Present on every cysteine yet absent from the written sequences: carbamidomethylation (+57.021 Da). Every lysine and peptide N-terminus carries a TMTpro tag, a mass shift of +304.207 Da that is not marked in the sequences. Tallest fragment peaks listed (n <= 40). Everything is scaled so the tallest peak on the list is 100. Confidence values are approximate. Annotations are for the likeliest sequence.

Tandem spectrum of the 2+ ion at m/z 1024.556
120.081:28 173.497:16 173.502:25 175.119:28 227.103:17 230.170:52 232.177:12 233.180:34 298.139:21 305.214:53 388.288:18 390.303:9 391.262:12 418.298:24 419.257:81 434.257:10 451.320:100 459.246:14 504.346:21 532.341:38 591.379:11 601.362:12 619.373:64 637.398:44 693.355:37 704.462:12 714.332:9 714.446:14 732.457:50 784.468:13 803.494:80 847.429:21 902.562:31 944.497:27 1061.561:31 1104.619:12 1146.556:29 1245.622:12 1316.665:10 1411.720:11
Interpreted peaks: 120.081 [Imm-F] | 305.214 [tag ion] | 391.262 [a1] | 419.257 [b1] | 451.320 [y1] | 504.346 [a2] | 532.341 [b2] | 591.379 [a3] | 601.362 [b3-H2O] | 619.373 [b3] | 637.398 [y2] | 704.462 [a4] | 714.446 [b4-H2O] | 732.457 [b4] | 784.468 [y3] | 803.494 [b5] | 902.562 [b6] | 944.497 [y4] | 1104.619 [b8] | 1146.556 [y6] | 1245.622 [y7] | 1316.665 [y8] | 1411.720 [b10]
Ranked matches:
1. NLSLAVSDCFWK - secure, 99%
Elemental formula: C81[13C]14H148N18[15N]4O25S | Cleavages seen: 10 of 11 | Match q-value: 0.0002 | Protein: Dynamin-like GTPase OPA1, mitochondrial (Opa1, Q2TA68) | Measured neutral mass: 2047.097 Da

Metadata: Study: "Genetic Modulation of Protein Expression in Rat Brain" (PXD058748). Species sampled: Rattus norvegicus. The sample: material: whole brain. Protein digestion was performed with trypsin. Precursors were fragmented using HCD; instrument: Orbitrap Fusion.